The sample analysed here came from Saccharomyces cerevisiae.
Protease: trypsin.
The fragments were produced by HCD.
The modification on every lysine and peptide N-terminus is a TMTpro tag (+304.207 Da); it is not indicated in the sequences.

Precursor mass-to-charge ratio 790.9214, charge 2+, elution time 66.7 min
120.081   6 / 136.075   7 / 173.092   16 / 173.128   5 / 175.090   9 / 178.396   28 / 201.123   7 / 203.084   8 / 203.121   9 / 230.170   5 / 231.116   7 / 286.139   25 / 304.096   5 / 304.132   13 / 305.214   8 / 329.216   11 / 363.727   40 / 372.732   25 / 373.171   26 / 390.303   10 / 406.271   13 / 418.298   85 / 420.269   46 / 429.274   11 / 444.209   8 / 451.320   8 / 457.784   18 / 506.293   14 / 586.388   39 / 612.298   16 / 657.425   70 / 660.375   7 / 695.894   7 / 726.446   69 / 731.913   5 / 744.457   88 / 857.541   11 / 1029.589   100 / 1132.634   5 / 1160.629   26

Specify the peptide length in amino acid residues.
The peptide is 13 residues long.

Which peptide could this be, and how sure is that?
1. LPAASLGDMVMAT [0.99]

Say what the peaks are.
- 173.092: y2-18
- 173.128: internal SL-28
- 175.090: internal MA-28
- 201.123: internal SL
- 203.084: internal MA
- 203.121: internal MV-28
- 231.116: internal MV
- 286.139: internal LGD
- 304.096: internal GDM
- 304.132: y3-18
- 305.214: cleaved tag
- 373.171: internal SLGD
- 390.303: a1
- 418.298: b1
- 586.388: b3
- 657.425: b4
- 726.446: b5-18
- 744.457: b5
- 857.541: b6
- 1029.589: b8
- 1132.634: a9
- 1160.629: b9

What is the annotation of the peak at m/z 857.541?
Ion b6 is the peak at m/z 857.541: the first 6 residues (LPAASL), charge 1+.